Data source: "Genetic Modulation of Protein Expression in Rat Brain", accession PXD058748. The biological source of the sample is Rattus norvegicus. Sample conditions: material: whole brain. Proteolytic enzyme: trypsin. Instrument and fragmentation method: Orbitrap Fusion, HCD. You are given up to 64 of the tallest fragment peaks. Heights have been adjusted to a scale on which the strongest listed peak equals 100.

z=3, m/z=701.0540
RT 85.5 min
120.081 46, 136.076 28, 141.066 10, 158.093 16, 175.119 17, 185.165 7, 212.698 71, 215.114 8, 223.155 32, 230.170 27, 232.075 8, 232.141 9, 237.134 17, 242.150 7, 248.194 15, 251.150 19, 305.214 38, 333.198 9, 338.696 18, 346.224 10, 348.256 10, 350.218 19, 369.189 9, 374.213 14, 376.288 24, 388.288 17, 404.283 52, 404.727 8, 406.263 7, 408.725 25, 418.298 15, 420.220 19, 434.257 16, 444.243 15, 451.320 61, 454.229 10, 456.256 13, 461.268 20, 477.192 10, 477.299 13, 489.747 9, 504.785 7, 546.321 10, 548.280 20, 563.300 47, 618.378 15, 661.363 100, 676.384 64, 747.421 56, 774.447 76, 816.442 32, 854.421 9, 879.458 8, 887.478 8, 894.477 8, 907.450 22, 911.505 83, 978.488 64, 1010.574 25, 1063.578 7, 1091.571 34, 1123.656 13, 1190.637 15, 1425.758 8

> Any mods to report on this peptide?
Yes, a TMTpro tag on the N-terminus and carbamidomethylation on C5.

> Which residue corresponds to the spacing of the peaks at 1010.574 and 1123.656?
The interval measures 113.082 and matches leucine or isoleucine (L/I), residue mass 113.084.

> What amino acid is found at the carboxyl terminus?
Arginine [R].

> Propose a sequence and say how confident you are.
* (tmtpro)-EELAC(cam)ALVHILQSTGR [almost certain]

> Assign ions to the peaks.
y1-NH3 158.093
y1 175.119
y2-NH3 215.114
internal HI-CO 223.155
internal AC(cam) 232.075
y2 232.141
internal VH 237.134
internal LQ 242.150
internal HI 251.150
whole tag 305.214
internal LVH 350.218
a1 406.263
y4 420.220
b1 434.257
y8^2+ 456.256
y5 548.280
b2 563.300
y6 661.363
b3 676.384
b4 747.421
y7 774.447
a5 879.458
y8-NH3 894.477
b5 907.450
y8 911.505
b6 978.488
y9 1010.574
a7 1063.578
b7 1091.571
y10 1123.656
b8 1190.637
y13 1425.758

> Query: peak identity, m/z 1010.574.
Ion y9 is the peak at m/z 1010.574: the last 9 residues (VHILQSTGR), charge 1+.

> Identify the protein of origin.
RAS protein activator like 2 (Rasal2, A0A8I6ABU3), residues 476 to 491 (shared; other genes: 1).

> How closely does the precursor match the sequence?
The calculated m/z comes out at 701.0513, for an error of +3.8 ppm.